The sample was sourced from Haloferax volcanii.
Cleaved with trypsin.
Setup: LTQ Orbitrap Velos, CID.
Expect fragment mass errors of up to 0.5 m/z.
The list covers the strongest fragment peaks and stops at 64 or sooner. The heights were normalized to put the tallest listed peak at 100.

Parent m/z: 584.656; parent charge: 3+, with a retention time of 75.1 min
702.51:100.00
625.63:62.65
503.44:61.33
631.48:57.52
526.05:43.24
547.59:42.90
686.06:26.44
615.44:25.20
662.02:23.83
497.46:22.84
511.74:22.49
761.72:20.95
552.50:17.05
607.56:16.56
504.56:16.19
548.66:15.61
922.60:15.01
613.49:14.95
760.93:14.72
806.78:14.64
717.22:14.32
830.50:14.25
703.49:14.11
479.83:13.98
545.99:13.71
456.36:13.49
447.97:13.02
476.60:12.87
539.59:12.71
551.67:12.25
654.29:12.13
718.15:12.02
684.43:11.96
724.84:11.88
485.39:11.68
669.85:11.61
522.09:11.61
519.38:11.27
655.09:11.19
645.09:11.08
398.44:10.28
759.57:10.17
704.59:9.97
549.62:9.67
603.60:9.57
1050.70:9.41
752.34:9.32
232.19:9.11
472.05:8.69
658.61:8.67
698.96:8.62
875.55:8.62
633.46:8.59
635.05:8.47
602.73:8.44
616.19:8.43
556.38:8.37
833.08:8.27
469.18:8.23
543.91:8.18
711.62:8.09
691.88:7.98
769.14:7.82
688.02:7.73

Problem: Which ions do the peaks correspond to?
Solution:
- y2 +GR, 232.19
- y5 +GTL, 503.44
- y6 +Q, 631.48
- y8 +QA, 830.50
- y9++ +Y, 497.46
- y15++, 833.08
- b4, 456.36
- b7 +FVG, 759.57
- b8 +Y, 922.60
- b11++ +QAQ, 625.63
- b14++ +GTL, 760.93
- y5-H2O, 485.39
- b10-H2O++, 552.50
- b12-H2O++, 645.09
- y10++ or b9++, 526.05
- y7-H2O or b6-H2O, 684.43
- y7 or b6, 702.51
- b9 or y10, 1050.70
- y5 M+1, 504.56

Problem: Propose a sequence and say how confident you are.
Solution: SRLVFVGYQAQGTLGR
Certainty: 99%

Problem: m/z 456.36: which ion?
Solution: The ion b4 gives the peak at m/z 456.36; it corresponds to the first 4 residues (SRLV), charge 1+.

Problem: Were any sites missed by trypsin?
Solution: Missed after R2; count 1.

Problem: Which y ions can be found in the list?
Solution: y2, y5, y6, y8, y9 and y15.